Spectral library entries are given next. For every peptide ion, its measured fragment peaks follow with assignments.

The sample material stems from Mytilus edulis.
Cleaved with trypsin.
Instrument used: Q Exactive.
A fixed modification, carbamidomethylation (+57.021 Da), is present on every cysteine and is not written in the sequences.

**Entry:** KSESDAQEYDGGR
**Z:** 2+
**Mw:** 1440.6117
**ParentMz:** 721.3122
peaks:
101.1074,6% a(1)
112.0866,4% immonium R-17
129.1022,80%
147.1127,4%
158.0922,3% y(1)-17
171.1129,5%
175.1184,14% y(1)
198.1234,5% b(2)-18
216.1332,4% b(2)
217.0822,4% int(SE)
226.1189,5%
289.1614,76% y(3)
404.1877,6% y(4)
432.2049,5% b(4)
462.1828,5%
517.7567,4%
547.2343,6% b(5)
567.2490,23% y(5)
569.0955,4%
571.8129,5%
609.8725,4%
626.2825,6%
632.4553,12%
643.7390,12%
657.3997,6%
696.2918,21% y(6)
703.7985,4%
712.3036,16% parent-18^2
712.8022,16% parent-17^2
807.3271,4% y(7)-17
824.3464,17% y(7)
895.3876,43% y(8)
1010.4130,23% y(9)
1097.4454,36% y(10)
1208.4692,4% y(11)-18
1209.4669,5% y(11)-17
1226.4902,33% y(11)
1295.5057,10% y(12)-18
1296.4855,4% y(12)-17
1313.5211,100% y(12)
$$$$
Reliability: secure, 99%